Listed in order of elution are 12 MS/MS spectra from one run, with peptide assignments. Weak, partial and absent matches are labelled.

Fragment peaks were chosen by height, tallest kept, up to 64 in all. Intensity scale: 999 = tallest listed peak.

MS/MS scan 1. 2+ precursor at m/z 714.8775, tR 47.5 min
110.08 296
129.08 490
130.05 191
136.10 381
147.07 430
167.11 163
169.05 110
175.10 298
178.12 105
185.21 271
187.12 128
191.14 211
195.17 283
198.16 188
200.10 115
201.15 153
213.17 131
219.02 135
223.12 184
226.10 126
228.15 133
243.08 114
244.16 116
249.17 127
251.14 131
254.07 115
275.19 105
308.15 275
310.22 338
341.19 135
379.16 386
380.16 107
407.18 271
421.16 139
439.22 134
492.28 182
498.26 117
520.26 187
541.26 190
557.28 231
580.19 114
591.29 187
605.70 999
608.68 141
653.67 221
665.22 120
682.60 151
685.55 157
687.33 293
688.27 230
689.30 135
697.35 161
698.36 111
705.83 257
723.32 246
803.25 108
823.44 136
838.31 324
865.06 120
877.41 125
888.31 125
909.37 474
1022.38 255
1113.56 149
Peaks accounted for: H immonium at 110.08, y1-H2O at 129.08, Y immonium at 136.10, y1 at 147.07, a2 at 185.21, b2-H2O at 195.17, b2 at 213.17, y2 at 310.22, a4 at 379.16, b4 at 407.18, y3-H2O at 421.16, y3 at 439.22, a5 at 492.28, b5 at 520.26, y10²⁺ at 580.19, b6 at 591.29, precursor-H2O²⁺ at 705.83, y6 at 723.32, y7 at 838.31, b9 at 877.41, y8 at 909.37, y9 at 1022.38
Interpretation: VIGHLAN[Deamidated]GNLEYK (highly likely)
Modified residues: deamidation on N7; Molecular formula: C64H101N17O20; Precursor error: -0.3 ppm; Bond coverage: 10 of 12; Measured neutral mass: 1427.740 Da; Stretches of unproven order: V1-I2, G8-N9

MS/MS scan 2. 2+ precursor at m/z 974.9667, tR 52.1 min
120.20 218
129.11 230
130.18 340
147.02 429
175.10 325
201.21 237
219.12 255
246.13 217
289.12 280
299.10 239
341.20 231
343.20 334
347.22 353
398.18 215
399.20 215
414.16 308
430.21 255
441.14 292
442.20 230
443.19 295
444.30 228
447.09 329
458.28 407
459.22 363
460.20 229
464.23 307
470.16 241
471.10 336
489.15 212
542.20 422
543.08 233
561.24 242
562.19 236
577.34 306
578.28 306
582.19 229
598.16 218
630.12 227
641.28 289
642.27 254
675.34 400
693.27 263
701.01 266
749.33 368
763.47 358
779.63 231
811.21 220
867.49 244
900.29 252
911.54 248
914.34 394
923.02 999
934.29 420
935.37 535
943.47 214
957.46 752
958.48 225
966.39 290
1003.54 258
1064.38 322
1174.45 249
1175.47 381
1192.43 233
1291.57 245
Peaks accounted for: y1-H2O at 129.11, y1 at 147.02, b2 at 201.21, y2 at 246.13, b3-NH3 at 299.10, b5 at 460.20, y3 at 464.23, a6 at 489.15, y4 at 577.34, b8-H2O at 641.28, y5-NH3 at 675.34, y6 at 749.33, y8 at 934.29, y10-NH3 at 1174.45
Interpretation: VTDGSGAAVQEGQGDLW[Dioxidation]VK (about even)
Measured neutral mass: 1947.919 Da

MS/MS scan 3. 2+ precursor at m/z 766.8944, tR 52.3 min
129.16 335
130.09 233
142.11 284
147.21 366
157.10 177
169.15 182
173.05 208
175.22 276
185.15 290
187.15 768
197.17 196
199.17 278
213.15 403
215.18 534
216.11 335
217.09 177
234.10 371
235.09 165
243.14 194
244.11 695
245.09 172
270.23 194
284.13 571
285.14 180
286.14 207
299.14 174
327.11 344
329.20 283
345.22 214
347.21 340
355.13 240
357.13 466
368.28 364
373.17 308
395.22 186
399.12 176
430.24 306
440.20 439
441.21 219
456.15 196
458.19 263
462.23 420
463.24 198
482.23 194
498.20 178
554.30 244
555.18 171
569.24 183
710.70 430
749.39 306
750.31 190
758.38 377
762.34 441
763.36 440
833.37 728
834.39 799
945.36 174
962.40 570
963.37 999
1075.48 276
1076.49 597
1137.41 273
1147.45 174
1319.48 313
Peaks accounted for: y1-H2O at 129.16, y1 at 147.21, a2 at 187.15, b2-H2O at 197.17, b2 at 215.18, y2 at 234.10, y3-H2O at 329.20, y3 at 347.21, a5 at 430.24, b5-H2O at 440.20, b5 at 458.19, y4 at 462.23, y9²⁺ at 482.23, b6-NH3 at 554.30, y7 at 762.34, y8 at 833.37, y9-NH3 at 945.36, y9 at 962.40, y10 at 1075.48
Interpretation: LTN[Deamidated]GALEASNVDLSK (highly likely)
Modified residues: deamidation on N3; Molecular formula: C64H109N17O26; Precursor error: +0.8 ppm; Bond coverage: 9 of 14; Measured neutral mass: 1531.774 Da; Stretches of unproven order: L1-T2, N3-A5, S9-V11

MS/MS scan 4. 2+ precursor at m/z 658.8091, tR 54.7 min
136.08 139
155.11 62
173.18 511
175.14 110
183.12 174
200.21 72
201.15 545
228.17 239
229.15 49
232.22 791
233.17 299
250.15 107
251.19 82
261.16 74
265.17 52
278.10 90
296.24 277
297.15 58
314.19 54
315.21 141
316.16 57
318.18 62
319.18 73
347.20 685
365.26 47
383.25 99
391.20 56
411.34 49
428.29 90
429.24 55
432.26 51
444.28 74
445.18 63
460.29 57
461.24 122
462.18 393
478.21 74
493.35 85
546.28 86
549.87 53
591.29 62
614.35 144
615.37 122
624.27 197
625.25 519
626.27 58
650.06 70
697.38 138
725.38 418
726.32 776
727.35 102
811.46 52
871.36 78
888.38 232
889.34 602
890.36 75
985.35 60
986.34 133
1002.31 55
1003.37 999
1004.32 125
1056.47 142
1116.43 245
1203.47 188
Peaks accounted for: Y immonium at 136.08, a2 at 173.18, y1 at 175.14, b2-H2O at 183.12, b2 at 201.15, y2 at 232.22, b3-H2O at 296.24, b3 at 314.19, y3 at 347.20, b4-NH3 at 411.34, b4 at 428.29, y4-H2O at 444.28, y4 at 462.18, y8-H2O²⁺ at 493.35, y9-H2O²⁺ at 549.87, b5 at 591.29, y5 at 625.25, y5 13C at 626.27, y6 at 726.32, y6 13C at 727.35, y7-H2O at 871.36, y7 at 889.34, y7 13C at 890.36, y8-H2O at 985.35, y8-NH3 at 986.34, y8 at 1003.37, y8 13C at 1004.32, y9 at 1116.43, y10 at 1203.47
Interpretation: LSLNYTYN[Deamidated]DGR (highly likely)
Modified residues: deamidation on N8; Molecular formula: C57H85N15O21; Precursor error: -0.6 ppm; Bond coverage: 10 of 10; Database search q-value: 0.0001; Measured neutral mass: 1315.604 Da; Stretches of unproven order: none

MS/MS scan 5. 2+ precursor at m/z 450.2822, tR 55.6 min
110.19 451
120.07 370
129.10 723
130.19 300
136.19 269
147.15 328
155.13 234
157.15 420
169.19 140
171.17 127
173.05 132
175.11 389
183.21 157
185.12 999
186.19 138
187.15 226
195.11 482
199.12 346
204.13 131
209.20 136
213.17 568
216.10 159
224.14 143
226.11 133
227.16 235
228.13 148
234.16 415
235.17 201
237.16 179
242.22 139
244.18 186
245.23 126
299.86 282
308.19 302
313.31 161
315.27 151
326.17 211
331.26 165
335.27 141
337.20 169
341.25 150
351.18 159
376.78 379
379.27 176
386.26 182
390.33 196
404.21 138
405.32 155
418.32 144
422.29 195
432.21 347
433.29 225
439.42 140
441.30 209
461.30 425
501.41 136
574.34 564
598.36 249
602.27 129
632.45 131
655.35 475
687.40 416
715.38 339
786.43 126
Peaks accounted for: y1-H2O at 129.10, y1 at 147.15, a2 at 185.12, b2-H2O at 195.11, b2 at 213.17, y2 at 234.16, b3-H2O at 308.19, y3-H2O at 315.27, b3 at 326.17, y4 at 390.33, b4 at 439.42, precursor-H2O²⁺ at 441.30, y5 at 461.30, y6 at 574.34, y7 at 687.40
Interpretation: [Delta:H(2)C(2)]-VSLIAGVSK (highly likely)
Modified residues: an acetaldehyde adduct on the N-terminus; Precursor error: +1.2 ppm; Bond coverage: 6 of 8; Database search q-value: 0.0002; Measured neutral mass: 898.550 Da; Stretches of unproven order: V1-S2, G6-V7

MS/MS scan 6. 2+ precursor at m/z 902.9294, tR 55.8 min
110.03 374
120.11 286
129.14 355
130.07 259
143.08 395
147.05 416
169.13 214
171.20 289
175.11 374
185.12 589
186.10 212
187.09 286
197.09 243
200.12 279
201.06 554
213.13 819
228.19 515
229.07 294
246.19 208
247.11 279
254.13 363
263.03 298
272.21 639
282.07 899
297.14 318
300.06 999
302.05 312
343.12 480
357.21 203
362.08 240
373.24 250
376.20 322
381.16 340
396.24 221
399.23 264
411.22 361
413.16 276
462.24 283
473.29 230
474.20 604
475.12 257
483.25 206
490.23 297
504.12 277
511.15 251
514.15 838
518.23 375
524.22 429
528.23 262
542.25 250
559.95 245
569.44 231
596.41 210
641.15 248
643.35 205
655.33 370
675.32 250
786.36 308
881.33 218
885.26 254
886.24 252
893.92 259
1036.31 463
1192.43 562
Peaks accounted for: H immonium at 110.03, y1 at 147.05, a2 at 185.12, b2 at 213.13, y2-H2O at 228.19, y2 at 246.19, a3 at 272.21, b3-H2O at 282.07, b3 at 300.06, b4-H2O at 381.16, b4 at 399.23, b5 at 514.15, y5 at 518.23, y6 at 655.33, y7 at 786.36, precursor-H2O²⁺ at 893.92, y9 at 1036.31, y11 at 1192.43
Interpretation: [Delta:H(2)C(2)]-DASVDVGVSYMHGQSVK (highly likely)
Modified residues: an acetaldehyde adduct on the N-terminus; Precursor error: -1.1 ppm; Bond coverage: 11 of 16; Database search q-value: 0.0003; Measured neutral mass: 1803.844 Da; Stretches of unproven order: D1-A2, G7-V8, S9-Y10, G13-S15

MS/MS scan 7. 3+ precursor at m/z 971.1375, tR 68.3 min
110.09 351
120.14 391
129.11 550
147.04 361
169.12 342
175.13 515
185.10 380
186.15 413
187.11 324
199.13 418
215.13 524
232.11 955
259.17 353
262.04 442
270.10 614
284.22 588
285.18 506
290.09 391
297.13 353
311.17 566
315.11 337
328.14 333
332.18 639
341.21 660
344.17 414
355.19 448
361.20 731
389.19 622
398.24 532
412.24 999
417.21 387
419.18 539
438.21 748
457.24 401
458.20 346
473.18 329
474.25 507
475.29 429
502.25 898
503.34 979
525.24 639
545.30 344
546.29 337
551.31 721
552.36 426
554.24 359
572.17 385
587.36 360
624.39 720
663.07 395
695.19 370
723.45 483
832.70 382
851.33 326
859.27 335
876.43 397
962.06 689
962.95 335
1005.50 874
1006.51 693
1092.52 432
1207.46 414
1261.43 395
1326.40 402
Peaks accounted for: H immonium at 110.09, F immonium at 120.14, y1-H2O at 129.11, y1 at 147.04, b2 at 232.11, y2 at 284.22, y3 at 341.21, b3 at 361.20, y4 at 412.24, y5 at 525.24, y6 at 624.39, y7 at 723.45, y17²⁺ at 876.43, y10 at 1005.50, y10 13C at 1006.51, y11 at 1092.52
Interpretation: AC[Carbamidomethyl]EESAEGQVVSPVNFN[Deamidated]SPGQVVIAGHK (more likely than not); else AC[Carbamidomethyl]EESAEGQVVSPVN[Deamidated]FNSPGQVVIAGHK (less likely)
These differ only in where the modification sits.
Measured neutral mass: 2910.391 Da

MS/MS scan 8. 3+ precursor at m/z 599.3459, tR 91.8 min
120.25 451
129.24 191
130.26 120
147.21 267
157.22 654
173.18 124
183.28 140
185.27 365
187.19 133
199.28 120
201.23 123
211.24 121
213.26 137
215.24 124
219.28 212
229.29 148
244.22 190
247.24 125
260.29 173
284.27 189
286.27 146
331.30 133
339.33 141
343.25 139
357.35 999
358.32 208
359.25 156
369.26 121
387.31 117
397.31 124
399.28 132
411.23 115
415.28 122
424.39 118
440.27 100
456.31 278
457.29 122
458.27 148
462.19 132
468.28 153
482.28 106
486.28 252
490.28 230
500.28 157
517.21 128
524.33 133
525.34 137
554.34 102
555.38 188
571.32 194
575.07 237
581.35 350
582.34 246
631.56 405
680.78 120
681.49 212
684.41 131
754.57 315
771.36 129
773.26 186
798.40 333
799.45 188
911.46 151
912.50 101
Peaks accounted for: y1 at 147.21, a2 at 157.22, b2 at 185.27, y2 at 260.29, b3 at 286.27, b4-H2O or y3-H2O at 339.33, y3 at 357.35, y3 13C at 358.32, y4 or y8²⁺ at 456.31, b6-H2O at 525.34, y5 at 555.38, y6 or y12²⁺ at 684.41, b8 at 771.36, y7 at 798.40, y7 13C at 799.45
Interpretation: AITAADVELLNEVVPLK via the M+1 peak (almost certain)
Modified residues: none; Molecular formula: C81H139N19O26; Bond coverage: 8 of 16; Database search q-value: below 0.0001; Protein match: Virion structural protein (SPN3US_0139, G5DEN2); Measured neutral mass: 1795.016 Da (M+1 peak); Stretches of unproven order: A1-I2, A4-E8, N11-E12

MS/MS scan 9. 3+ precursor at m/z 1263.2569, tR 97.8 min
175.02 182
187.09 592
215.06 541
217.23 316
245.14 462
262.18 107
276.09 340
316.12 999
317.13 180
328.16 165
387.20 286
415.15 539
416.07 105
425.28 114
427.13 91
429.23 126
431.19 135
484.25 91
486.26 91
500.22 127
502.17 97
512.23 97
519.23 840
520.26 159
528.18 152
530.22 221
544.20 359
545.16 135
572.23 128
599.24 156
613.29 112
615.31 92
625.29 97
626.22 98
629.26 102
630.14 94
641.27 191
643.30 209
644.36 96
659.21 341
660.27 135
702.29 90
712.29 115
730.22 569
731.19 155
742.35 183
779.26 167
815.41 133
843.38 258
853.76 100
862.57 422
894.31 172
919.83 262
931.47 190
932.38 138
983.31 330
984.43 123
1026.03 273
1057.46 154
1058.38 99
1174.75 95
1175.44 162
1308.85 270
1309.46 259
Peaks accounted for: y1 at 175.02, a2 at 187.09, b2 at 215.06, y2 at 276.09, b3 at 328.16, b4 at 425.28, y4-NH3 at 502.17, y4 at 519.23, y4 13C at 520.26, b5 at 572.23, a6 at 615.31, b6-H2O at 625.29, b6 at 643.30, b6 13C at 644.36, b7 at 742.35, a8 at 843.38, y13²⁺ at 862.57, y14²⁺ at 919.83, y7 at 983.31, y7 13C at 984.43, y16²⁺ at 1026.03, b10 at 1057.46, b10 13C at 1058.38, y19²⁺ at 1175.44
Interpretation: DVLPFAVEDAIPGNPSNPDDQEVIRDYWDNETR via the M+1 peak (highly likely)
Modified residues: none; Molecular formula: C165H244N44O59; Bond coverage: 15 of 32; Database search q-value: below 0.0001; Protein match: Uncharacterized protein (SPN3US_0225, G5DEW8); Measured neutral mass: 3786.749 Da (M+1 peak); Stretches of unproven order: D1-V2, E8-A10, I11-N14, P15-N17, P18-D19, Q21-D26, Y27-D29, N30-E31

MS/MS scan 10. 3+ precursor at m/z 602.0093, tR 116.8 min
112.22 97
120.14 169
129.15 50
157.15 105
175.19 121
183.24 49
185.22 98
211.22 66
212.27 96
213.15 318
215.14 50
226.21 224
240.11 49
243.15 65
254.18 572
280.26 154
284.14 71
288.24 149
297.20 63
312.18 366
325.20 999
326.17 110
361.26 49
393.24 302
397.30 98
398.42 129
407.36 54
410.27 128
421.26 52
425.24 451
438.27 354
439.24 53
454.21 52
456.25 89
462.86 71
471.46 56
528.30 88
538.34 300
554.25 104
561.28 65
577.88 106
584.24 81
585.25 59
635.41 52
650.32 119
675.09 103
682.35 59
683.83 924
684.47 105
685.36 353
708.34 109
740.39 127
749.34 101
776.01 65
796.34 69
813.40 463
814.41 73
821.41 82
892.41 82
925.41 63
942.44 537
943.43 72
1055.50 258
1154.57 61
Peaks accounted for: F immonium at 120.14, y1-H2O at 157.15, y1 at 175.19, y3²⁺ at 213.15, a2 at 226.21, b2 at 254.18, y2 at 288.24, a3 at 297.20, b3 at 325.20, a4 at 410.27, b4-NH3 at 421.26, y3 at 425.24, b4 at 438.27, b4 13C at 439.24, y11³⁺ at 456.25, y7-H2O²⁺ at 462.86, y8²⁺ at 528.30, y4 at 538.34, y9²⁺ at 577.88, y10²⁺ at 635.41, b6 at 650.32, y11-H2O²⁺ at 675.09, y11²⁺ at 683.83, y5 at 685.36, y12²⁺ at 740.39, b7 at 749.34, y13²⁺ at 776.01, y6-NH3 at 796.34, y6 at 813.40, y6 13C at 814.41, y7 at 942.44, y7 13C at 943.43, y8 at 1055.50, y9 at 1154.57
Interpretation: [Delta:H(2)C(2)]-LNALPDVLEQFIHLR (highly likely)
Modified residues: an acetaldehyde adduct on the N-terminus; Precursor error: +1.0 ppm; Bond coverage: 13 of 14; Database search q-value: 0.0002; Measured neutral mass: 1803.006 Da; Stretches of unproven order: L1-N2

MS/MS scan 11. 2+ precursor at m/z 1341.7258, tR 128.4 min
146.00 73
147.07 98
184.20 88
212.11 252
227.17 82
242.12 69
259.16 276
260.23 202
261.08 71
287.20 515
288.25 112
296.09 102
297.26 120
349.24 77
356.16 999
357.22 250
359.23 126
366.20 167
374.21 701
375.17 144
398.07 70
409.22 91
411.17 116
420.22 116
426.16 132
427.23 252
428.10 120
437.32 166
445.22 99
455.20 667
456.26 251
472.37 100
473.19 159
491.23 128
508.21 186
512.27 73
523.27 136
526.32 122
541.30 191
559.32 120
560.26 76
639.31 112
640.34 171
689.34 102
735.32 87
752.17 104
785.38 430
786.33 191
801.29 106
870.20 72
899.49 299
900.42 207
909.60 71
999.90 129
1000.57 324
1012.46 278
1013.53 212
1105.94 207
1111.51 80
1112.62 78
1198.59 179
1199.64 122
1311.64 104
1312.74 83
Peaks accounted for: y1 at 147.07, y2-H2O at 242.12, a2 at 259.16, b2 at 287.20, b3-H2O at 356.16, b3-H2O 13C at 357.22, y3 at 359.23, b3 at 374.21, b3 13C at 375.17, a4 at 445.22, b4-H2O at 455.20, b4-H2O 13C at 456.26, y4 at 472.37, b4 at 473.19, y5-H2O at 541.30, y5 at 559.32, y7 at 785.38, y7 13C at 786.33, y8 at 899.49, y8 13C at 900.42, b9 at 909.60, y19²⁺ at 999.90, y9 at 1012.46, y9 13C at 1013.53, y10 at 1111.51, y11 at 1198.59, y11 13C at 1199.64, y12 at 1311.64, y12 13C at 1312.74
Interpretation: [Delta:H(2)C(2)]-LFSVPNPGAAEDFLSVINPESLVIK (highly likely)
Modified residues: an acetaldehyde adduct on the N-terminus; Precursor error: +2.0 ppm; Bond coverage: 15 of 24; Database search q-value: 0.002; Measured neutral mass: 2681.437 Da; Stretches of unproven order: L1-F2, P5-N6, P7-A9, A10-F13, P19-E20, V23-I24

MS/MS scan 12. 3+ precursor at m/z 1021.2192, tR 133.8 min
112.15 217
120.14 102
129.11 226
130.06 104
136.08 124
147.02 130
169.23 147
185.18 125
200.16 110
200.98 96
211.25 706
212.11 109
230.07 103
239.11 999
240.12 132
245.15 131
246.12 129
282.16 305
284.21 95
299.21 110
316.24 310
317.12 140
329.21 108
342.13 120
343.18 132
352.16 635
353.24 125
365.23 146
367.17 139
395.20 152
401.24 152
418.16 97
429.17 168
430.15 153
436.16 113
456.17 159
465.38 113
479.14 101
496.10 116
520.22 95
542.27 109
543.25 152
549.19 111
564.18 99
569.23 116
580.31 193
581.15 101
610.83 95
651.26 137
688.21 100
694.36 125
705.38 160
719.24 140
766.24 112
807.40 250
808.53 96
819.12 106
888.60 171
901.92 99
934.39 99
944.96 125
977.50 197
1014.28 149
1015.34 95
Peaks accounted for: F immonium at 120.14, y1-H2O at 129.11, y1 at 147.02, a3 at 200.16, b4 at 342.13, b5-H2O at 395.20, y5 at 543.25, b6 at 569.23
Interpretation: LGGNARMGVFATRSTFRPNPIGMSLVALK (less likely); else SALSLSM[Oxidation]ITGQPFEMSGIRAGRAKPGLLR via the M+1 peak (less likely)
Another sequence also explains some of the peaks.
Measured neutral mass: 3060.636 Da

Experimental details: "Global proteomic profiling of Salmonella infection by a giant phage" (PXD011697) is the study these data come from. Source organism: Salmonella phage SPN3US. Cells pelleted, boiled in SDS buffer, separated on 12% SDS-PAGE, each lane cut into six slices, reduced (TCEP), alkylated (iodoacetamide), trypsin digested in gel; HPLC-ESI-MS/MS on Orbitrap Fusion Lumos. Sample details: material: cells; medium: M9CA medium with glucose. Protein digestion was performed with trypsin. Source instrument: Orbitrap Fusion Lumos. Fragment m/z values are accurate only to about 0.5.